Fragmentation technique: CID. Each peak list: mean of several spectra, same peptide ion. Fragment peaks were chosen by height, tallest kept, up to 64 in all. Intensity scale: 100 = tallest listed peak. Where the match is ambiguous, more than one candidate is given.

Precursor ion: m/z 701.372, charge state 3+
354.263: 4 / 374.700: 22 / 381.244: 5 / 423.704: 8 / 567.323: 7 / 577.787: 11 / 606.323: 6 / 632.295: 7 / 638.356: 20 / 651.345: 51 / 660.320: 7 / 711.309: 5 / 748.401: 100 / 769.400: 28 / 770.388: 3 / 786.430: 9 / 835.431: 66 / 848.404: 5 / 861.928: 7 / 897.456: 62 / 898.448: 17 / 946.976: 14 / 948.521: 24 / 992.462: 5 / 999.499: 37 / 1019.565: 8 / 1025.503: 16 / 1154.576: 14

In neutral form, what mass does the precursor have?
Subtract 1.00728 from the m/z and multiply the result by 3: 2101.094 Da.

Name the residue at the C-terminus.
Arginine, i.e. R.

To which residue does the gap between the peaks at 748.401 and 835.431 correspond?
A gap of 87.030 fits serine (S), residue mass 87.032.

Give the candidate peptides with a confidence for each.
PLGIWAMQWALSPPELHR
How sure: 0.99

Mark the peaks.
651.345 = y(5), 748.401 = y(6), 374.700 = y(6)++, 835.431 = y(7), 948.521 = y(8), 1019.565 = y(9), 381.244 = b(4), 567.323 = b(5), 638.356 = b(6), 769.400 = b(7), 897.456 = b(8), 1154.576 = b(10), 898.448 = b(8) isotope

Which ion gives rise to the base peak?
The identity of the m/z 748.401 peak is y(6): the last 6 residues (PPELHR), charge 1+.

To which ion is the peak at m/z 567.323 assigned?
The peak at m/z 567.323 belongs to b(5), i.e. the first 5 residues (PLGIW), charge 1+.